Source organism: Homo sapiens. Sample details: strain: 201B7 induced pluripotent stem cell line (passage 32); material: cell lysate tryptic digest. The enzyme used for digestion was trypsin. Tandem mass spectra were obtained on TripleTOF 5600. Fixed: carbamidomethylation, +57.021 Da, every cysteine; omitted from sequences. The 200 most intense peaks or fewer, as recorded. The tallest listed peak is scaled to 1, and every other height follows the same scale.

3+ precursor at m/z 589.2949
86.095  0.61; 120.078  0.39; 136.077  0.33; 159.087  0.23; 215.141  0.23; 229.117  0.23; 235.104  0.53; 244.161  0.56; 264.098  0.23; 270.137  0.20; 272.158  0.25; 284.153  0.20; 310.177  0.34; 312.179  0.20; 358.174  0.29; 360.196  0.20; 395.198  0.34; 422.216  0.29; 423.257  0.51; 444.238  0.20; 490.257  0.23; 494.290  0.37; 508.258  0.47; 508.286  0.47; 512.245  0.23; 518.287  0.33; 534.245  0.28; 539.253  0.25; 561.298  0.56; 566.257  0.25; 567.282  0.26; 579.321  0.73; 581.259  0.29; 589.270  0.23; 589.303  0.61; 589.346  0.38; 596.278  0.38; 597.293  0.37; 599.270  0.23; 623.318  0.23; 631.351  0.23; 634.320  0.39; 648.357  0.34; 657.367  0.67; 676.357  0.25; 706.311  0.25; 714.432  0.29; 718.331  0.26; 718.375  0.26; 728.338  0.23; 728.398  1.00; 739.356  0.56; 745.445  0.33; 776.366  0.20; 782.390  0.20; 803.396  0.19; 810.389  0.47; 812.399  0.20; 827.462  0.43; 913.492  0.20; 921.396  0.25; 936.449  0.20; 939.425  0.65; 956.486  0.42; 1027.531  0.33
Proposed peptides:
1. HGSILACAEVAYALYK: 0.99
Modified residues: only the fixed ones
Molecular formula: C80H124N20O23S
Cleavages seen: 11 of 15
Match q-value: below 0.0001
Source protein: Tubulin-specific chaperone D (TBCD, Q9BTW9)
Protein positions: 619-634
Precursor neutral mass: 1764.863 Da
Order not shown by the fragments: H1-I4, Y15-K16
Interpreted peaks:
  728.398 y6
  579.321 b6
  657.367 y5
  939.425 b9
  86.095 imm L/I
  589.303 prec³⁺
  739.356 b7
  423.257 y3
  508.286 b5
  810.389 b8
  827.462 y7
  956.486 y8
  494.290 y4
  395.198 b4
  310.177 y2
  1027.531 y9
  136.077 imm Y
  782.390 a8